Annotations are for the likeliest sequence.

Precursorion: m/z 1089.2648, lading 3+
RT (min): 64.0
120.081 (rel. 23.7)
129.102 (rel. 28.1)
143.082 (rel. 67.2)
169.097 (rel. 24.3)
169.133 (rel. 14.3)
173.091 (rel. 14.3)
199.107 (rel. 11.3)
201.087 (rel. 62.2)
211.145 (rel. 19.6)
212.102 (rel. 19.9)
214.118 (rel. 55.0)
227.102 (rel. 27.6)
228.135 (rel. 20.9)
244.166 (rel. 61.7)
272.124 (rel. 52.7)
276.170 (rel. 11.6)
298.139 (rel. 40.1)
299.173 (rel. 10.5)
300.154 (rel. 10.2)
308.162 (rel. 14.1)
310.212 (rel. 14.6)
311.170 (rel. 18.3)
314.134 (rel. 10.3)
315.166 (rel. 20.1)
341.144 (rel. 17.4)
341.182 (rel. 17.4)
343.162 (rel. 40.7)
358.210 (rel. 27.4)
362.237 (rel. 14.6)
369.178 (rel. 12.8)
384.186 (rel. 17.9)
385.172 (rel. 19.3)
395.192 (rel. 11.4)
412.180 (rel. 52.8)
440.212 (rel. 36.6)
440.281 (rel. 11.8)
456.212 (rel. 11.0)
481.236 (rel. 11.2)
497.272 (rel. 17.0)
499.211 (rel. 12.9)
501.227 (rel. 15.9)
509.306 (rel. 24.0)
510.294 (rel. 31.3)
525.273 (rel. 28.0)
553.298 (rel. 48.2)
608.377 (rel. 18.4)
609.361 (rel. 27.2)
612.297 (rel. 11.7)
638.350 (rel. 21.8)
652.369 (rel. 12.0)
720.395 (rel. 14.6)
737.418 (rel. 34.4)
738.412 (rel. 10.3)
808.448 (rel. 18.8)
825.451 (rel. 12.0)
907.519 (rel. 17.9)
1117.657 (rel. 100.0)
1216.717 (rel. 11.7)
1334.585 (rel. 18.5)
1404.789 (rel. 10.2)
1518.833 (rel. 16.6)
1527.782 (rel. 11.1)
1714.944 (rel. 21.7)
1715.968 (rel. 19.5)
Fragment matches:
- y10, 1117.66
- b2, 143.08
- b3, 214.12
- int PEAN, 412.18
- int AAE, 272.12
- b4, 343.16
- int PEA, 298.14
- y6, 737.42
- y1-H2O, 129.10
- int PIVAEV, 609.36
- y4, 509.31
- imm F, 120.08
- int PEANIL, 638.35
- y16, 1714.94
- a4, 315.17
- int EASP, 385.17
- y7, 808.45
- y5, 608.38
- int NPV, 311.17
- y8, 907.52
- y14, 1518.83
- b6, 501.23
- y3, 362.24
- int VPI, 310.21
- y6-NH3, 720.40
- int NILV, 440.28
- y11, 1216.72
- int SPE, 314.13
- int VAE, 300.15
- y13, 1404.79
Call: AAAEASPEANILVISNPVNSTVPIVAEVFKSK - 90%
Monoisotopic mass: 3264.7606 Da | Matched intensity: 54% | Bonds covered: 15 of 31 | Residues whose order the peaks leave open: A5-S6, P7-N16, P17-V18, S20-T21, P23-I24, K30-K32

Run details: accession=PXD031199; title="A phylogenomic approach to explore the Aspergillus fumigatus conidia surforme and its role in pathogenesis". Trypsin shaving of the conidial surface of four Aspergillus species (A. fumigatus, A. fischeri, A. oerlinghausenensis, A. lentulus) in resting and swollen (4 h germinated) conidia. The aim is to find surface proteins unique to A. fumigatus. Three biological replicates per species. Proteins were proteolysed with trypsin. Instrument = Q Exactive HF.